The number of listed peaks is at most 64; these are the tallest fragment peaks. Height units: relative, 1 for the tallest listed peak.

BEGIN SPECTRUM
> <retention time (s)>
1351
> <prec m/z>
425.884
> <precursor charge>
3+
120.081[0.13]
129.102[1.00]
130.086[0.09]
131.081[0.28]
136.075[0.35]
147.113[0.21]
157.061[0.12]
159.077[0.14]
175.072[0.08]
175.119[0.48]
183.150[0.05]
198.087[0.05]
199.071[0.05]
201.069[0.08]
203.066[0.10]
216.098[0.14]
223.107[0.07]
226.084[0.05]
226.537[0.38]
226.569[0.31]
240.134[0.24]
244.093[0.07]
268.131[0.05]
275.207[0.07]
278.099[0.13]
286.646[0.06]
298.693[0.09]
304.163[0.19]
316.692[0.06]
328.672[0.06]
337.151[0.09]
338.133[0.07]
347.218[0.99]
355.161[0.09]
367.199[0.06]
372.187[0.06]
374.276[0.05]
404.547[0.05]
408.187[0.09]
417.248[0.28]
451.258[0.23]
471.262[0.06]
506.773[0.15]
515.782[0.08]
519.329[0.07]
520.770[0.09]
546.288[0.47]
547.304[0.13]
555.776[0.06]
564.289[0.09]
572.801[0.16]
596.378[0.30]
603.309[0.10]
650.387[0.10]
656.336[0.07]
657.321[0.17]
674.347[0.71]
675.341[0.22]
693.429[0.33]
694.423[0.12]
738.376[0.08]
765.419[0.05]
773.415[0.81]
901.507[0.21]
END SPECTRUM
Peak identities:
175.119: y_1 +R
304.163: y_2 +E
417.248: y_3 +L
546.288: y_4 +E
674.347: y_5 +Q
773.415: y_6 +V
901.507: y_7 +K
451.258: y_7(2+)
515.782: y_8(2+) +E
572.801: y_9(2+) +N
656.336: y_5-H2O
657.321: y_5-NH3
328.672: y_5-H2O(2+)
506.773: y_8-H2O(2+)
564.289: y_9-NH3(2+)
372.187: int. NEK
Assignment: MNEKVQELER, 99%
Modified residues: none | Elemental formula: C52H90N16O19S | Explained intensity: 35% | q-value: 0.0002 | Protein: Cell division protein ZapB (Ferpe_1467, H9UDE3) | Residues: 1-10 | Order not fixed by the main ion series: none

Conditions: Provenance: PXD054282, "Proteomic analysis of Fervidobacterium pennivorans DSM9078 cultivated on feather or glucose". The sample derives from Fervidobacterium pennivorans DSM 9078. Sample conditions: strain: DSM 9078; genome: CP003260. Digestion: trypsin. Instrument used: Orbitrap Exploris 480.